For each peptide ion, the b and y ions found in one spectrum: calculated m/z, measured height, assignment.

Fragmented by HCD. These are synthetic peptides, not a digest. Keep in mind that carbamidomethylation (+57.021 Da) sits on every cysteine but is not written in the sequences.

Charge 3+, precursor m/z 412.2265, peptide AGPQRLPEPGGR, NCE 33
| 129.066 | 11.2 | b2,
| 175.119 | 25.2 | y1,
| 193.611 | 23.3 | y4 2+,
| 226.119 | 8.4 | b3,
| 232.140 | 2.3 | y2,
| 289.162 | 12.0 | y3,
| 306.659 | 2.3 | y6 2+,
| 312.185 | 4.2 | b6 2+,
| 360.711 | 3.4 | b7 2+,
| 386.215 | 100.0 | y4,
| 441.251 | 11.2 | y8 2+,
| 505.281 | 27.7 | y9 2+,
| 510.278 | 10.4 | b5,
| 515.257 | 8.5 | y5,
| 553.807 | 46.7 | y10 2+,
| 582.318 | 24.9 | y11 2+,
| 612.310 | 17.7 | y6,
| 623.362 | 7.7 | b6,
| 849.458 | 5.1 | b8

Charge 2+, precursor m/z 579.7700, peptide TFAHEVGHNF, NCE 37
| 166.086 | 39.7 | y1,
| 249.123 | 100.0 | b2,
| 280.129 | 36.8 | y2,
| 320.160 | 14.5 | b3,
| 417.188 | 28.1 | y3,
| 420.193 | 22.1 | y7 2+,
| 440.209 | 31.3 | b8 2+,
| 455.712 | 25.2 | y8 2+,
| 457.219 | 39.0 | b4,
| 474.210 | 30.3 | y4,
| 497.230 | 24.5 | b9 2+,
| 573.278 | 26.9 | y5,
| 586.262 | 64.8 | b5,
| 685.330 | 36.8 | b6,
| 702.321 | 31.2 | y6,
| 742.352 | 61.6 | b7,
| 839.379 | 31.2 | y7,
| 910.417 | 34.0 | y8

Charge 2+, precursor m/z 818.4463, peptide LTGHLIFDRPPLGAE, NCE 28
| 148.060 | 4.4 | y1,
| 215.139 | 2.3 | b2,
| 219.098 | 2.1 | y2,
| 409.219 | 57.5 | b4,
| 486.256 | 3.0 | y5,
| 522.303 | 78.6 | b5,
| 527.296 | 1.1 | b9 2+,
| 575.822 | 3.6 | b10 2+,
| 583.309 | 29.4 | y6,
| 624.348 | 2.6 | b11 2+,
| 635.388 | 44.2 | b6,
| 680.890 | 14.7 | b12 2+,
| 682.870 | 29.9 | y12 2+,
| 709.401 | 12.5 | b13 2+,
| 711.380 | 25.8 | y13 2+,
| 739.410 | 23.6 | y7,
| 744.920 | 19.5 | b14 2+,
| 761.904 | 18.4 | y14 2+,
| 782.456 | 9.9 | b7,
| 854.437 | 28.9 | y8,
| 897.483 | 9.3 | b8,
| 1001.505 | 92.2 | y9,
| 1053.584 | 14.3 | b9,
| 1114.589 | 100.0 | y10,
| 1227.673 | 52.1 | y11,
| 1364.732 | 1.1 | y12,
| 1421.754 | 4.5 | y13

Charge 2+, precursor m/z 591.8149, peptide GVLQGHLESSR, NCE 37
| 157.097 | 23.7 | b2,
| 175.119 | 12.5 | y1,
| 262.151 | 4.7 | y2,
| 270.181 | 11.2 | b3,
| 349.183 | 27.2 | y3,
| 364.688 | 22.9 | y6 2+,
| 393.199 | 13.2 | y7 2+,
| 457.228 | 8.8 | y8 2+,
| 478.226 | 32.0 | y4,
| 504.759 | 1.2 | b10 2+,
| 513.770 | 14.7 | y9 2+,
| 591.310 | 53.7 | y5,
| 592.320 | 19.9 | b6,
| 705.404 | 1.6 | b7,
| 728.369 | 31.1 | y6,
| 785.390 | 100.0 | y7,
| 834.447 | 2.2 | b8,
| 913.449 | 45.6 | y8,
| 1008.511 | 2.0 | b10,
| 1026.533 | 24.7 | y9

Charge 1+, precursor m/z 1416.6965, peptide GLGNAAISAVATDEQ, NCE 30
| 147.076 | 26.9 | y1,
| 171.113 | 15.8 | b2,
| 276.119 | 26.6 | y2,
| 342.177 | 18.2 | b4,
| 391.146 | 19.8 | y3,
| 413.214 | 78.0 | b5,
| 484.251 | 100.0 | b6,
| 492.194 | 62.4 | y4,
| 563.231 | 72.8 | y5,
| 597.336 | 65.6 | b7,
| 662.299 | 43.3 | y6,
| 684.367 | 62.0 | b8,
| 733.336 | 17.2 | y7,
| 755.405 | 84.0 | b9,
| 820.368 | 34.0 | y8,
| 854.473 | 86.1 | b10,
| 925.510 | 31.0 | b11,
| 933.452 | 13.0 | y9,
| 1026.558 | 11.2 | b12,
| 1141.585 | 8.2 | b13

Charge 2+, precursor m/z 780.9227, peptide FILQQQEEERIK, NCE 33
| 147.113 | 19.1 | y1,
| 260.197 | 8.1 | y2,
| 261.160 | 100.0 | b2,
| 374.244 | 17.3 | b3,
| 416.298 | 17.6 | y3,
| 502.302 | 7.0 | b4,
| 530.275 | 8.9 | y8 2+,
| 545.341 | 21.8 | y4,
| 594.304 | 19.4 | y9 2+,
| 630.361 | 5.7 | b5,
| 650.846 | 53.9 | y10 2+,
| 674.383 | 24.3 | y5,
| 707.388 | 10.8 | y11 2+,
| 803.426 | 31.4 | y6,
| 931.484 | 52.1 | y7,
| 1016.505 | 3.3 | b8,
| 1059.543 | 73.9 | y8,
| 1187.601 | 54.8 | y9,
| 1300.686 | 62.9 | y10

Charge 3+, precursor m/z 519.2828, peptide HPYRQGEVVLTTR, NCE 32
| 175.119 | 4.3 | y1,
| 235.119 | 4.4 | b2,
| 276.167 | 0.9 | y2,
| 277.645 | 0.5 | b4 2+,
| 370.185 | 0.3 | b6 2+,
| 377.214 | 3.8 | y3,
| 434.707 | 2.4 | b7 2+,
| 484.241 | 2.6 | b8 2+,
| 490.298 | 6.6 | y4,
| 533.775 | 1.3 | b9 2+,
| 579.833 | 1.5 | y10 2+,
| 589.367 | 4.8 | y5,
| 661.365 | 9.3 | y11 2+,
| 688.435 | 2.6 | y6,
| 709.891 | 100.0 | y12 2+,
| 817.478 | 0.6 | y7,
| 868.406 | 0.7 | b7,
| 874.499 | 1.0 | y8,
| 967.474 | 0.7 | b8,
| 1002.558 | 1.6 | y9

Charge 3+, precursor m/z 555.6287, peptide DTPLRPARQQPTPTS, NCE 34
| 106.050 | 56.6 | y1,
| 207.098 | 9.2 | y2,
| 217.082 | 42.6 | b2,
| 292.164 | 1.3 | b5 2+,
| 304.150 | 37.3 | y3,
| 454.259 | 2.4 | b8 2+,
| 502.251 | 2.5 | y5,
| 518.288 | 2.3 | b9 2+,
| 582.318 | 22.7 | b10 2+,
| 583.320 | 3.5 | b5,
| 619.834 | 2.4 | y11 2+,
| 630.309 | 3.9 | y6,
| 630.844 | 3.3 | b11 2+,
| 676.376 | 3.2 | y12 2+,
| 681.368 | 83.8 | b12 2+,
| 724.902 | 100.0 | y13 2+,
| 780.418 | 24.9 | b14 2+,
| 1082.559 | 1.7 | y10

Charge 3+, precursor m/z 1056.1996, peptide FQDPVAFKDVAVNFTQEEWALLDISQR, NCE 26
| 175.119 | 15.3 | y1,
| 276.134 | 29.4 | b2,
| 303.178 | 14.3 | y2,
| 390.210 | 78.0 | y3,
| 391.161 | 38.1 | b3,
| 503.294 | 46.6 | y4,
| 551.306 | 2.3 | y9 2+,
| 587.282 | 11.5 | b5,
| 609.811 | 2.2 | b11 2+,
| 615.828 | 1.1 | y10 2+,
| 618.321 | 100.0 | y5,
| 658.320 | 17.2 | b6,
| 680.349 | 1.0 | y11 2+,
| 716.367 | 5.1 | b13 2+,
| 731.405 | 92.7 | y6,
| 744.378 | 2.1 | y12 2+,
| 789.901 | 5.4 | b14 2+,
| 794.902 | 1.7 | y13 2+,
| 805.388 | 20.1 | b7,
| 840.425 | 5.6 | b15 2+,
| 844.489 | 78.1 | y7,
| 868.436 | 1.5 | y14 2+,
| 904.454 | 2.9 | b16 2+,
| 915.526 | 76.8 | y8,
| 933.483 | 1.9 | b8,
| 968.976 | 7.5 | b17 2+,
| 1033.497 | 7.6 | b18 2+,
| 1048.510 | 4.6 | b9,
| 1101.605 | 50.7 | y9,
| 1126.537 | 4.5 | b19 2+,
| 1147.578 | 10.0 | b10,
| 1162.055 | 8.4 | b20 2+,
| 1181.605 | 1.5 | y20 2+,
| 1218.597 | 13.4 | b21 2+,
| 1218.615 | 13.4 | b11,
| 1230.648 | 25.3 | y10,
| 1290.658 | 3.3 | y22 2+,
| 1317.684 | 16.7 | b12,
| 1359.690 | 19.5 | y11,
| 1388.719 | 4.1 | y24 2+,
| 1389.195 | 10.4 | b24 2+,
| 1431.727 | 6.6 | b13,
| 1432.711 | 7.0 | b25 2+,
| 1446.232 | 2.2 | y25 2+,
| 1487.749 | 10.1 | y12,
| 1578.795 | 3.2 | b14,
| 1588.797 | 7.9 | y13,
| 1679.843 | 3.4 | b15,
| 1735.865 | 1.7 | y14

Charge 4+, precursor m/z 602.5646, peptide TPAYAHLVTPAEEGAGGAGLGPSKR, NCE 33
| 175.119 | 35.9 | y1,
| 199.108 | 14.6 | b2,
| 270.145 | 10.9 | b3,
| 272.664 | 13.0 | y5 2+,
| 329.206 | 5.7 | y6 2+,
| 357.716 | 15.1 | y7 2+,
| 393.235 | 12.5 | y8 2+,
| 421.746 | 18.0 | y9 2+,
| 450.257 | 55.8 | y10 2+,
| 485.251 | 52.9 | y16 3+,
| 485.775 | 21.4 | y11 2+,
| 487.299 | 27.5 | y4,
| 514.286 | 73.9 | y12 2+,
| 518.934 | 10.1 | y17 3+,
| 544.320 | 77.4 | y5,
| 578.807 | 47.0 | y13 2+,
| 626.322 | 8.6 | b12 2+,
| 635.338 | 18.5 | y20 3+,
| 643.328 | 38.3 | y14 2+,
| 657.404 | 12.0 | y6,
| 659.017 | 9.4 | y21 3+,
| 678.847 | 29.4 | y15 2+,
| 714.426 | 53.5 | y7,
| 727.373 | 100.0 | y16 2+,
| 769.401 | 9.9 | y24 3+,
| 777.897 | 28.2 | y17 2+,
| 785.463 | 14.5 | y8,
| 827.431 | 36.7 | y18 2+,
| 842.484 | 24.7 | y9,
| 853.457 | 15.7 | b8,
| 883.973 | 20.1 | y19 2+,
| 899.506 | 58.3 | y10,
| 952.503 | 9.0 | y20 2+,
| 970.543 | 11.9 | y11,
| 1027.564 | 22.8 | y12,
| 1156.607 | 10.6 | y13

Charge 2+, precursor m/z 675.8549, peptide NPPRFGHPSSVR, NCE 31
| 175.119 | 100.0 | y1,
| 212.103 | 9.3 | b2,
| 274.187 | 8.0 | y2,
| 465.257 | 16.1 | b4,
| 495.749 | 7.6 | b9 2+,
| 539.265 | 6.6 | b10 2+,
| 545.304 | 27.1 | y5,
| 570.307 | 32.7 | y10 2+,
| 588.799 | 22.8 | b11 2+,
| 612.325 | 7.3 | b5,
| 618.833 | 44.4 | y11 2+,
| 669.347 | 6.7 | b6,
| 682.363 | 9.1 | y6,
| 739.385 | 10.5 | y7,
| 806.406 | 49.2 | b7,
| 886.453 | 27.2 | y8,
| 1176.591 | 26.9 | b11